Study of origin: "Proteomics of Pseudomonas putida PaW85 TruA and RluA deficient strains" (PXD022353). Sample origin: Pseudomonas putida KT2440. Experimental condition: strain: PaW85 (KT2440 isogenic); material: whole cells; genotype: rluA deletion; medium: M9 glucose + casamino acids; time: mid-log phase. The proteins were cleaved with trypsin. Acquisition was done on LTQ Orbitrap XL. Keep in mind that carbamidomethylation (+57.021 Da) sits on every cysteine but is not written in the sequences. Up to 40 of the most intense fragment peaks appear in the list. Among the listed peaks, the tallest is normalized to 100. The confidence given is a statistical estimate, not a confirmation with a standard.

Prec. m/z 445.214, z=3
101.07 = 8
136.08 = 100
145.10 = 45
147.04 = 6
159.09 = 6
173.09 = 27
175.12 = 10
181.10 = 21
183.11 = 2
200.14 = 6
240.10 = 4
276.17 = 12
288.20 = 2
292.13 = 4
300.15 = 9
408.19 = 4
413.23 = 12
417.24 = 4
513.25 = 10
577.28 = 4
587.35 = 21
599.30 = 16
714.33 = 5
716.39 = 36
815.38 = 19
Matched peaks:
ion	m/z
y1 +R	175.12
y2 +T	276.17
y3 +H	413.23
y4 +W	599.30
y4^2+	300.15
y5 +D	714.33
y6 +T	815.38
y6^2+	408.19
b2 +YQ	292.13
y8-NH3^2+	513.25
y9-NH3^2+	577.28
imm Q	101.07
imm Y	136.08
imm W	159.09
Proposed peptide: YQQVTDWHTR
How sure: 0.99
PTMs: none
Elemental formula: C59H84N18O18
Calculated monoisotopic mass: 1332.6211 Da
Explained intensity: 56%
Backbone bonds with an ion: 7 of 9
Order not shown by the fragments: Y1-Q2, Q3-V4